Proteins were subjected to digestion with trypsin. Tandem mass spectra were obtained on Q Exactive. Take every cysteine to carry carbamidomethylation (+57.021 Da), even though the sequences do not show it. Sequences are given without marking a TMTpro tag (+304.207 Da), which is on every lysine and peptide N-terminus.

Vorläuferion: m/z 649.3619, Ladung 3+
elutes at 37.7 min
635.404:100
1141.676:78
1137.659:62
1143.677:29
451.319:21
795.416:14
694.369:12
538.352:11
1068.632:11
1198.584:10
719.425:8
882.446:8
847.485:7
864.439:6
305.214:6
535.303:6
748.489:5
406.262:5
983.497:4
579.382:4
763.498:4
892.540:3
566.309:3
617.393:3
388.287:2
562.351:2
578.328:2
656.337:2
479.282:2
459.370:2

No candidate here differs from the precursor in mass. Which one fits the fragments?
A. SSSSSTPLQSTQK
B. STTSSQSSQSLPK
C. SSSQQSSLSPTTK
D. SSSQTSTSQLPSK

D - SSSQTSTSQLPSK. Matches among the b and y ions: 4 for A, 4 for B, 4 for C and 11 for D.

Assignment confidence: 0.99
Matched peaks:
| m/z | ion |
|---|---|
| 305.21 | cleaved tag |
| 451.32 | y1 |
| 479.28 | b2 |
| 538.35 | y2 |
| 566.31 | b3 |
| 617.39 | y3-H2O |
| 635.40 | y3 |
| 694.37 | b4 |
| 748.49 | y4 |
| 795.42 | b5 |
| 864.44 | b6-H2O |
| 882.45 | b6 |
| 983.50 | b7 |
| 1198.58 | b9 |